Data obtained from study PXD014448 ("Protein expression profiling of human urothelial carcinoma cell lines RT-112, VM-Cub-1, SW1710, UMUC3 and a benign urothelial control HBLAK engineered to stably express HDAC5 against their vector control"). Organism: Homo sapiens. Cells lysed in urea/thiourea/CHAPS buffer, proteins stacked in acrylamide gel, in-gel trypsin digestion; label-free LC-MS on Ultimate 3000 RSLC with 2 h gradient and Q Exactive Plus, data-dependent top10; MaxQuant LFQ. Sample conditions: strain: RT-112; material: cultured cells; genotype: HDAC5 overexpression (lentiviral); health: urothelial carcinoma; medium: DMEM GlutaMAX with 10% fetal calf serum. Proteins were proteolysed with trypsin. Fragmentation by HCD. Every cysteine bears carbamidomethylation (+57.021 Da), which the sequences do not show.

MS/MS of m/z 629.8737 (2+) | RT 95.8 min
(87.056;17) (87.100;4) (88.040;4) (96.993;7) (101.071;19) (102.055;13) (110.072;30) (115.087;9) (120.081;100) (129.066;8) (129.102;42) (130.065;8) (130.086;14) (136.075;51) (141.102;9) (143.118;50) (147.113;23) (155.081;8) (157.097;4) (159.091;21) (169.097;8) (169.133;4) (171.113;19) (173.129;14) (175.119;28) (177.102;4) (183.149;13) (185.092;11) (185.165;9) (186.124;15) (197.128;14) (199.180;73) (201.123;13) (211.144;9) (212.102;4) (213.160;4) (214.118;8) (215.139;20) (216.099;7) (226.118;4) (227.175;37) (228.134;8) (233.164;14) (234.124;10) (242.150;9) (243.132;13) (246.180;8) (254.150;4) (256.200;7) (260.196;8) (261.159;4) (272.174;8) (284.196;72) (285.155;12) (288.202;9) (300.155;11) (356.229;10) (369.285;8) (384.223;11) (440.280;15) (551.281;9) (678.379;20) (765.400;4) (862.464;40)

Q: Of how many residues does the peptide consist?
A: 12 residues in total.

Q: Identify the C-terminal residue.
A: K (lysine).

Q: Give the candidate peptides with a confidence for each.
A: IIGIPSPSSLFK
Confidence in the match: confident
Other possibilities: n/a

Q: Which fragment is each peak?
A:
120.08  immonium F
129.10  y1-H2O
130.09  y1-NH3
147.11  y1
199.18  a2
227.18  b2
256.20  a3
284.20  b3
678.38  y6
862.46  y8